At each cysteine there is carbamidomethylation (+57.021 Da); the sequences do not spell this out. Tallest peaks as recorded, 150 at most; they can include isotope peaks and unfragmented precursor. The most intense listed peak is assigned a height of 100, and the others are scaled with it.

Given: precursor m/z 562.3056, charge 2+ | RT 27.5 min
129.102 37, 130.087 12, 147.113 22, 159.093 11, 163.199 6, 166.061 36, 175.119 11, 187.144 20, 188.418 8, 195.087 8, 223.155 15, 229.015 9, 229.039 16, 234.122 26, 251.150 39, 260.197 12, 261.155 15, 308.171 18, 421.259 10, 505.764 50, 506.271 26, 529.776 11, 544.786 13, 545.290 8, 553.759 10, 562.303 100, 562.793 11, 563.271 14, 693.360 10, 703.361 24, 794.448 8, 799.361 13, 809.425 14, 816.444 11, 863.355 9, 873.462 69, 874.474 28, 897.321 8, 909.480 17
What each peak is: y1-H2O+ 129.102, y1-NH3+ 130.087, y1+ 147.113, internal HG 195.087, a2+ 223.155, b2+ 251.150, y2+ 261.155, b3+ 308.171, b4+ 421.259, y9++ 505.764, prec++ 562.303, y6+ 703.361, y7+ 816.444, y8+ 873.462
Proposed peptide: IHGIIAEENK, near certain
Modified residues: none | Chemical formula: C49H82N14O16 | Precursor error: -5.9 ppm | Share of listed intensity explained: 55% | Bond coverage: 6 of 9 | Source protein: TBC1 domain family member 9B (TBC1D9B, Q66K14) | Position in protein: 115-124 | Protein's organism: Homo sapiens | Measured neutral mass: 1122.597 Da

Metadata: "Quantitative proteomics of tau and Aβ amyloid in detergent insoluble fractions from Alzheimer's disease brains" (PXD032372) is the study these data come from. organism=Homo sapiens. Sample conditions: material: frontal cortex; clinical group: Alzheimer's disease. Digestion of the proteins employed trypsin. The spectra come from Orbitrap Eclipse, and fragmentation was by HCD.